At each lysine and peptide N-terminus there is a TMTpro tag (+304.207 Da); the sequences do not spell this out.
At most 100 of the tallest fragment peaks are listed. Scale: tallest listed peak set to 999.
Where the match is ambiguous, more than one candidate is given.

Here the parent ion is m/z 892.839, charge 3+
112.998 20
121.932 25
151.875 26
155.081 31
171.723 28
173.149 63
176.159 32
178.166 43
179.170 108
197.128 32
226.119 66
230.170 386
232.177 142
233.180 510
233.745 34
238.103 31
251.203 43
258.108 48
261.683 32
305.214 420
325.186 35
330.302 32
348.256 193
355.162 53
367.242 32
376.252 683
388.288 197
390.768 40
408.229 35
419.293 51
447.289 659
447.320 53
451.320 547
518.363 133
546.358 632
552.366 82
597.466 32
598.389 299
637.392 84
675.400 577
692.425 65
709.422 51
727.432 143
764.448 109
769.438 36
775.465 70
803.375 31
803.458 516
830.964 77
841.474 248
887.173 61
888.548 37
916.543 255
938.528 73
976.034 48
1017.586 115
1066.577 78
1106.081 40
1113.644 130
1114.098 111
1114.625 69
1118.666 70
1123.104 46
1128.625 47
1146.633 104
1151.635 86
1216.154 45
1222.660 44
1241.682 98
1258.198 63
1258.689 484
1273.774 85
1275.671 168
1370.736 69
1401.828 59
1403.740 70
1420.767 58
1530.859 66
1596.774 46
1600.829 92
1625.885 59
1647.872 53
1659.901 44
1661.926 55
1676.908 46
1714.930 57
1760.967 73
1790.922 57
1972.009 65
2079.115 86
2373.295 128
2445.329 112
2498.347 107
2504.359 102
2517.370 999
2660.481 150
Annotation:
| m/z | ion |
|---|---|
| 451.320 | y1 |
| 598.389 | y2 |
| 727.432 | y3 |
| 841.474 | y4 |
| 1273.774 | y5 |
| 637.392 | y5++ |
| 1401.828 | y6 |
| 1760.967 | y9 |
| 376.252 | b1 |
| 447.289 | b2 |
| 546.358 | b3 |
| 675.400 | b4 |
| 803.458 | b5 |
| 916.543 | b6 |
| 1017.586 | b7 |
| 1146.633 | b8 |
| 1275.671 | b9 |
| 1403.740 | b10 |
| 2079.115 | b13 |
| 709.422 | y3-H2O |
| 1128.625 | b8-H2O |
| 348.256 | a1 |
| 419.293 | a2 |
| 518.363 | a3 |
| 775.465 | a5 |
| 888.548 | a6 |
| 258.108 | int. EQ |
| 305.214 | tag ion |
Candidate sequences:
1) AAVEQLTEEQKNEFK (confidence 99%)
PTMs: only the fixed ones
Elemental formula: C100[13C]21H197N23[15N]6O37
From protein: Troponin C, slow skeletal and cardiac muscles (Tnnc1, P19123)
Residues: 7-21
Species: Mus musculus
Observed mass: 2675.495 Da
Order taken from the database: none

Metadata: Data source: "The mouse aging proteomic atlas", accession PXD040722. Material from Mus musculus was analysed. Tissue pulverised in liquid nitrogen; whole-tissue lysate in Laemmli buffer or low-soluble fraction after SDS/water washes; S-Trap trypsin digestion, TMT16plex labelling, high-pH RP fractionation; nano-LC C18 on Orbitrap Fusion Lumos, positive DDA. Sample details: strain: C57BL/6J; genotype: wild type; mixed in run: ages 6, 15, 24 and 30 months. Digestion: trypsin. The experiment used Orbitrap Fusion Lumos as its mass spectrometer.